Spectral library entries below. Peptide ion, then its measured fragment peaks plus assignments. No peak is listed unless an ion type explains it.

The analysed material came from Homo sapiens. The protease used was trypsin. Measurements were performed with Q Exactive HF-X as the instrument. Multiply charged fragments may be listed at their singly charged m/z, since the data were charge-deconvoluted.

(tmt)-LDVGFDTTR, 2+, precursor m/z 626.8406
<pre>
[230.170, 9999] = tag ion;
[1252.672, 8516] = precursor;
[377.214, 4635] = y3;
[458.281, 4057] = b2;
[175.119, 3750] = y1;
[876.468, 3292] = b6;
[795.399, 2957] = y7;
[120.081, 2349] = F immonium;
[614.371, 2027] = b4;
[315.259, 1629] = a1;
[343.254, 1606] = b1;
[910.424, 1082] = y8;
[158.092, 926] = y1-NH3;
[259.140, 859] = y2-NH3;
[557.350, 779] = b3;
[761.438, 618] = b5;
[696.331, 607] = y6;
[112.087, 508] = R-NH3 immonium;
[276.166, 417] = y2;
[539.339, 404] = b3-H2O;
[733.446, 368] = a5;
[977.513, 352] = b7;
[475.214, 330] = y4-NH3;
[529.354, 302] = a3;
[492.240, 278] = y4;
[617.838, 275] = precursor-H2O 2+;
[359.204, 256] = y3-H2O;
[959.502, 255] = b7-H2O;
[360.188, 250] = y3-NH3;
[272.124, 249] = int. DVG;
[320.124, 229] = int. GFD;
[430.286, 228] = a2
</pre>
Estimated confidence: 99%

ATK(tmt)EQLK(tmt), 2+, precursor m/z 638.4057
<pre>
[1275.803, 9999] = precursor;
[230.170, 1379] = tag ion;
[376.275, 661] = y1;
[787.451, 485] = b5;
[1103.718, 460] = y5;
[617.418, 362] = y3;
[659.393, 347] = b4;
[489.359, 327] = y2;
[900.535, 315] = b6;
[746.461, 298] = y4;
[1204.768, 229] = y6;
[530.350, 147] = b3;
[872.541, 118] = a6
</pre>
Estimated confidence: 99%

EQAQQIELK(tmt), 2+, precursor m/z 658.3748
<pre>
[618.402, 9999] = y3;
[240.098, 9213] = b2-H2O;
[376.275, 8212] = y1;
[489.359, 6948] = y2;
[731.486, 6772] = y4;
[311.135, 6118] = b3-H2O;
[230.170, 5790] = tag ion;
[200.103, 3462] = int. QA;
[258.108, 3313] = b2;
[328.161, 3276] = int. QAQ;
[859.545, 2807] = y5;
[842.518, 2016] = y5-NH3;
[101.071, 1565] = Q immonium;
[600.392, 1560] = y3-H2O;
[102.055, 1387] = a1;
[439.193, 1280] = b4-H2O;
[841.534, 1183] = y5-H2O;
[257.124, 1091] = int. QQ;
[1058.642, 986] = y7;
[241.082, 967] = b2-NH3;
[329.145, 918] = b3;
[969.592, 777] = y6-H2O;
[353.182, 754] = int. QIE-H2O;
[970.578, 732] = y6-NH3;
[987.604, 693] = y6;
[567.253, 649] = b5-H2O;
[243.134, 542] = int. IE;
[214.155, 535] = int. QI-CO;
[215.139, 485] = int. IE-CO;
[371.191, 367] = int. QIE;
[242.150, 363] = int. QI;
[456.220, 335] = int. QAQQ;
[230.114, 327] = a2;
[225.123, 301] = int. IE-H2O;
[457.204, 276] = b4;
[312.119, 246] = b3-NH3
</pre>
Estimated confidence: 99%